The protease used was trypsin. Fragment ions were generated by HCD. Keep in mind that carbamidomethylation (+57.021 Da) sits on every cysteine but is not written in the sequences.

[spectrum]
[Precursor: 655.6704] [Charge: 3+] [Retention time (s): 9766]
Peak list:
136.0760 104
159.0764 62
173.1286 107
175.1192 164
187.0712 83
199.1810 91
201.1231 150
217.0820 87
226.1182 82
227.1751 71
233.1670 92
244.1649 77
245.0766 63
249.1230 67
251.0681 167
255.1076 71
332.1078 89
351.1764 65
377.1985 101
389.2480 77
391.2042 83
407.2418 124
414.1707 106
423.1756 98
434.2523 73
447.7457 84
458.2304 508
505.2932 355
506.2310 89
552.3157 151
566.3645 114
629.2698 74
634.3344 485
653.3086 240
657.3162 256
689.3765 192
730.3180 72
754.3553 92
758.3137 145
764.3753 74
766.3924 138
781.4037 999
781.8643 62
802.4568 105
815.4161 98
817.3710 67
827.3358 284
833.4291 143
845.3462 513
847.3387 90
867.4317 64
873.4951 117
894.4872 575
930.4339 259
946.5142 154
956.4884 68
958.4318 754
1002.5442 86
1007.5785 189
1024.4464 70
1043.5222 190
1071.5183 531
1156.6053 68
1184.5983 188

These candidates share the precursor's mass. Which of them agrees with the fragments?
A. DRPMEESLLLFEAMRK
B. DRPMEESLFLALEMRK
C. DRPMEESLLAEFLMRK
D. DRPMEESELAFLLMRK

A (DRPMEESLLLFEAMRK). For the b and y ions, the match counts are 15 for A, 7 for B, 10 for C and 5 for D.

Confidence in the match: secure, 99%
Marked peaks: 173.1286 internal SL-28; 199.1810 internal LL-28; 201.1231 internal SL; 217.0820 internal ES; 227.1751 internal LL; 255.1076 b2-17; 351.1764 b3-18; 391.2042 y6(2+); 414.1707 b7-18(2+); 423.1756 b7(2+); 434.2523 y3; 447.7457 y7(2+); 505.2932 y4; 552.3157 y9-17(2+); 629.2698 b5; 634.3344 y5; 730.3180 a6; 758.3137 b6; 764.3753 y6-17; 781.4037 y6; 827.3358 b7-18; 845.3462 b7; 894.4872 y7; 930.4339 a8; 958.4318 b8; 1007.5785 y8; 1043.5222 a9; 1071.5183 b9; 1156.6053 a10; 1184.5983 b10